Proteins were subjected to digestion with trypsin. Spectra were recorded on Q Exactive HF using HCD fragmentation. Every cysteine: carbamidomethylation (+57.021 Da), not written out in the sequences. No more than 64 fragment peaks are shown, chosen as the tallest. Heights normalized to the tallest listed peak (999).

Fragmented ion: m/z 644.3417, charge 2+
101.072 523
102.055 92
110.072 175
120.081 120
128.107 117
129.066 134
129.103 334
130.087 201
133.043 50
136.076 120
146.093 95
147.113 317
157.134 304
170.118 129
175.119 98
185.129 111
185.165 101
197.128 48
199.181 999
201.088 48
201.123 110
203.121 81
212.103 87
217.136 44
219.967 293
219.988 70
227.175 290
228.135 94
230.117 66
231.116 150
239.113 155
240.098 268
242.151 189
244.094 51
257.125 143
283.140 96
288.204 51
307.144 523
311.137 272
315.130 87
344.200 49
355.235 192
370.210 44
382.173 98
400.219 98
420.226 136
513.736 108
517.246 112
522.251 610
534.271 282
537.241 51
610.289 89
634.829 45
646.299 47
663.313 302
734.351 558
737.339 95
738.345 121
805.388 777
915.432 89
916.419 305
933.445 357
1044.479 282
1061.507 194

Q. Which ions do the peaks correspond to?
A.
- 147.113: y1
- 307.144: y2
- 420.226: y3
- 534.271: y4
- 663.313: y5
- 734.351: y6
- 805.388: y7
- 933.445: y8
- 1061.507: y9
- 227.175: b2
- 355.235: b3
- 129.103: y1-H2O
- 130.087: y1-NH3
- 517.246: y4-NH3
- 915.432: y8-H2O
- 916.419: y8-NH3
- 1044.479: y9-NH3
- 522.251: y9-H2O^2
- 199.181: a2
- 201.088: AE internal
- 228.135: NL internal
- 242.151: LQ internal
- 244.094: EN internal
- 257.125: QQ internal
- 315.130: AEN internal
- 370.210: LQQ internal
- 101.072: immonium Q
- 102.055: immonium E
- 133.043: immonium C(cam)

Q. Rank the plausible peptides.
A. LLQQAAENLCK
Posterior probability: 99%

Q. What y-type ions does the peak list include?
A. y1, y2, y3, y4, y5, y6, y7, y8 and y9.

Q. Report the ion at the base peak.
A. The peak at m/z 199.181 comes from a2, that is, the first 2 residues (LL), charge 1+, minus CO.

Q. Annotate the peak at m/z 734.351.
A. The ion y6 gives the peak at m/z 734.351; it corresponds to the last 6 residues (AENLCK), charge 1+.